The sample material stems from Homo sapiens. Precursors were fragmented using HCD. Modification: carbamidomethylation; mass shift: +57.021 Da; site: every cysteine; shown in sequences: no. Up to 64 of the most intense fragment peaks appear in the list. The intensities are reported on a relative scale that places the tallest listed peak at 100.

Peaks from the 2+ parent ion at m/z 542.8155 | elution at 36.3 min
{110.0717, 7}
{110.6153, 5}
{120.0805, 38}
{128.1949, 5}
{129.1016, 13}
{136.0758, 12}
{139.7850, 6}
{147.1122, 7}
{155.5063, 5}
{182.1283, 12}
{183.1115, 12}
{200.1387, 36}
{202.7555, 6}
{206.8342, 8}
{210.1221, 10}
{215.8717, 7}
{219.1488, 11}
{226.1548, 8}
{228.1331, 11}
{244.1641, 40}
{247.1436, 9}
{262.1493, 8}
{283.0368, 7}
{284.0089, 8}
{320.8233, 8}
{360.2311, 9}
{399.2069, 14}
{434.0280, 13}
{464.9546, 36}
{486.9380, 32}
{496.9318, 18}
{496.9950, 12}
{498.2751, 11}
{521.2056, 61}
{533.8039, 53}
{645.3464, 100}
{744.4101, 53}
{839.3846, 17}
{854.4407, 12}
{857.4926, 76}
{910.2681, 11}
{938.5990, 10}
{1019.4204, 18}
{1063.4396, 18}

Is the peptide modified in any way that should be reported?
No reportable modification.

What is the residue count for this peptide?
Residues: 9.

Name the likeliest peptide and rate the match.
QVLVFVHSR
Assignment confidence: confident, 99%

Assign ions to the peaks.
645.3464 (y5+), 857.4926 (y7+), 533.8039 (precursor-H2O++), 744.4101 (y6+), 120.0805 (F immonium), 200.1387 (a2+), 399.2069 (y3+), 219.1488 (internal-VF-CO), 498.2751 (y4+), 228.1331 (b2+), 210.1221 (b2-H2O+), 247.1436 (internal-VF), 262.1493 (y2+), 110.0717 (H immonium)

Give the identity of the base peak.
m/z 645.3464 corresponds to y5+, i.e. the last 5 residues (FVHSR), charge 1+.